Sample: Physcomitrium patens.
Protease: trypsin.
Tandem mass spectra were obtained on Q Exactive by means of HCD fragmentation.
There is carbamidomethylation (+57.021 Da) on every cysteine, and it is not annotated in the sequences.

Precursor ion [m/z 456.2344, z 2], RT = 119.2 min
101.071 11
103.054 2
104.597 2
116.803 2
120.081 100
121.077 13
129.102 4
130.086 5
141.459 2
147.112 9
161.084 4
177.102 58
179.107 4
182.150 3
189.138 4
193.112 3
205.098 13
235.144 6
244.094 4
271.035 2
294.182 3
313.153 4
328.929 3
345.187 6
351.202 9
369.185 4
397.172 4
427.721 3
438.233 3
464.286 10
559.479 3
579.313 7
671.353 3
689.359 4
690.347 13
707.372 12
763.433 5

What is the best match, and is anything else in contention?
GFQDLGFK
Assignment confidence: near certain
Could also be: none found

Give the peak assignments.
101.07 immonium Q; 120.08 immonium F; 129.10 y1-H2O; 130.09 y1-NH3; 147.11 y1; 177.10 a2; 205.10 b2; 244.09 int. QD; 294.18 y2; 345.19 y6-H2O^2; 351.20 y3; 427.72 y7^2; 464.29 y4; 579.31 y5; 689.36 y6-H2O; 690.35 y6-NH3; 707.37 y6

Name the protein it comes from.
Carbamoyl phosphate synthase arginine-specific large chain, chloroplastic (LOC112275723, A0A2K1L282), residues 1119 to 1126.